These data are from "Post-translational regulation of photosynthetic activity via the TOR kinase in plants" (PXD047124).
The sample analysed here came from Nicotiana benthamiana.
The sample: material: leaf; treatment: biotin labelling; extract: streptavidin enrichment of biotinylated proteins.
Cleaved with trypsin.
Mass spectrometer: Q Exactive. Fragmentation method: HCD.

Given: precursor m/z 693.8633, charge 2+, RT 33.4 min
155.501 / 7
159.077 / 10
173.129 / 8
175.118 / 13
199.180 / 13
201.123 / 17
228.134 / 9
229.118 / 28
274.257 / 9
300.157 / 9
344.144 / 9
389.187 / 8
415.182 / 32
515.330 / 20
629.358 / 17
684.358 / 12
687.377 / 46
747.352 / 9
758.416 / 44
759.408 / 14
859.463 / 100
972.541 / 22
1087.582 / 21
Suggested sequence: ADLDLTAGDLINR [near certain, 99%]
Elemental formula: C58H99N17O22 | Monoisotopic mass: 1385.7151 Da | Error: -2.2 ppm | Matched intensity: 79% | Bond coverage: 7 of 12 | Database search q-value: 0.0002 | Observed mass: 1385.712 Da | Residues whose order the peaks leave open: A1-L3, G8-D9, L10-N12
Fragment ions:
155.501 / 7 "?"
159.077 / 10 "a2"
173.129 / 8 "?"
175.118 / 13 "y1"
199.180 / 13 "?"
201.123 / 17 "int. DL-CO"
228.134 / 9 "int. IN"
229.118 / 28 "int. DL"
274.257 / 9 "?"
300.157 / 9 "b3"
344.144 / 9 "int. DLD"
389.187 / 8 "?"
415.182 / 32 "b4"
515.330 / 20 "y4"
629.358 / 17 "?"
684.358 / 12 "?"
687.377 / 46 "y6"
747.352 / 9 "?"
758.416 / 44 "y7"
759.408 / 14 "?"
859.463 / 100 "y8"
972.541 / 22 "y9"
1087.582 / 21 "y10"